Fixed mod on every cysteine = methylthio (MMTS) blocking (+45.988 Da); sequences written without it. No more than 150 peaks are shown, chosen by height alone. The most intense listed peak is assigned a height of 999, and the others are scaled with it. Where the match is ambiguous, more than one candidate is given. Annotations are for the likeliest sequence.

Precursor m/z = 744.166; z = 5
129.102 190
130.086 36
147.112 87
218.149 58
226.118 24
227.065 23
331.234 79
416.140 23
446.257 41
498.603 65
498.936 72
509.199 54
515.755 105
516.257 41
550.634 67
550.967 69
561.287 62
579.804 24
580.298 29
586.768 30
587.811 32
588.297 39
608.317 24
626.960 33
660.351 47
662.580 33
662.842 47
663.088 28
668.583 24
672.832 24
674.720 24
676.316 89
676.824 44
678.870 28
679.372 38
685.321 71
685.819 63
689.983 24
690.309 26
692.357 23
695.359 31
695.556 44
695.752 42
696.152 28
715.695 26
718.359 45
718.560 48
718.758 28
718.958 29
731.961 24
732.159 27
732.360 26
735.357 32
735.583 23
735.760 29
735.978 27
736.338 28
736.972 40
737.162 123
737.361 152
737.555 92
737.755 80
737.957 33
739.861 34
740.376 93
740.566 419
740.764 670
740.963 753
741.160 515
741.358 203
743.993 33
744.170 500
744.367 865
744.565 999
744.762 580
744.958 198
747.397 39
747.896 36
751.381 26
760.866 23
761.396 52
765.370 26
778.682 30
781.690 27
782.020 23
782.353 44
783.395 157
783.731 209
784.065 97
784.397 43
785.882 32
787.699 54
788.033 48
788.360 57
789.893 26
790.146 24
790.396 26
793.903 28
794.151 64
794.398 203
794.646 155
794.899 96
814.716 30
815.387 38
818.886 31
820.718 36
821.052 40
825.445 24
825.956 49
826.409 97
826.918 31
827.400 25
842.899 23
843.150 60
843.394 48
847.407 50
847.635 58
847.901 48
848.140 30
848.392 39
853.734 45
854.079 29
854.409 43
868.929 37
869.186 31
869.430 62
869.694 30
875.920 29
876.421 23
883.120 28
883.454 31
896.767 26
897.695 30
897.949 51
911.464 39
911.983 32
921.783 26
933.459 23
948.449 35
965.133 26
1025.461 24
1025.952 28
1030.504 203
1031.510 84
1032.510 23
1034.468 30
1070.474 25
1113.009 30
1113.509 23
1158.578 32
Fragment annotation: 147.112 -> y(1) +K, 218.149 -> y(2) +A, 331.234 -> y(3) +I, 446.257 -> y(4) +D, 561.287 -> y(5) +N[+0.9840], 660.351 -> y(6) +V, 761.396 -> y(7) +T, 933.459 -> y(9) +GD, 1030.504 -> y(10) +P, 515.755 -> y(10)++, 579.804 -> y(11)++ +K, 678.870 -> y(13)++ +VV, 747.397 -> y(14)++ +H, 498.603 -> y(14)+++, 825.445 -> y(16)++ +GV, 550.634 -> y(16)+++, 911.464 -> y(18)++ +GN[+0.9840], 783.395 -> y(23)+++, 883.120 -> y(26)+++ +GNK, 718.359 -> y(35)^5, 416.140 -> b(4), 826.409 -> b(8), 1070.474 -> b(10) +ED, 685.321 -> b(13)++ +GNK, 948.449 -> b(18)++, 1034.468 -> b(20)++ +GN[+0.9840], 689.983 -> b(20)+++, 787.699 -> b(23)+++ +GVH, 820.718 -> b(24)+++ +V, 853.734 -> b(25)+++ +V, 129.102 -> y(1)-H2O, 130.086 -> y(1)-NH3, 227.065 -> b(2)-H2O, 676.316 -> b(13)-H2O++, 1025.461 -> b(20)-H2O++, 740.566 -> precursor-H2O^5, 740.764 -> precursor-NH3^5, 744.170 -> precursor^5, 498.936 -> y(14)+++ isotope, 516.257 -> y(10)++ isotope, 550.967 -> y(16)+++ isotope, 676.824 -> b(13)-H2O++ isotope, 679.372 -> y(13)++ isotope, 685.819 -> b(13)++ isotope, 718.560 -> y(35)^5 isotope, 718.758 -> y(35)^5 2nd isotope, 718.958 -> y(35)^5 3rd isotope, 740.963 -> precursor-NH3^5 isotope, 741.160 -> precursor-NH3^5 2nd isotope, 741.358 -> precursor-NH3^5 3rd isotope, 744.367 -> precursor^5 isotope, 744.565 -> precursor^5 2nd isotope, 744.762 -> precursor^5 3rd isotope, 747.896 -> y(14)++ isotope, 783.731 -> y(23)+++ isotope, 784.065 -> y(23)+++ 2nd isotope, 784.397 -> y(23)+++ 3rd isotope, 788.033 -> b(23)+++ isotope, 788.360 -> b(23)+++ 2nd isotope, 821.052 -> b(24)+++ isotope, 883.454 -> y(26)+++ isotope, 1031.510 -> y(10) isotope, 1032.510 -> y(10) 2nd isotope
Putative peptide: EDGNKPGKEDGNKPGKEDGN[+0.9840]GVHVVKPGDTVN[+0.9840]DIAK [85%]
Chemical formula: C155H250N46O60; Explained intensity: 70%; From protein: Immunoglobulin G-binding protein A (spa, P38507)

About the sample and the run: Origin (species): Homo sapiens. Sample details: strain: MDA-MB-231; material: cell lysate; treatment: sodium hydrosulfide (NaHS); dose: 100 nM for 30 min; extract: anti-PKM2 immunoprecipitation. Protein cleavage by trypsin. The fragments were produced by HCD.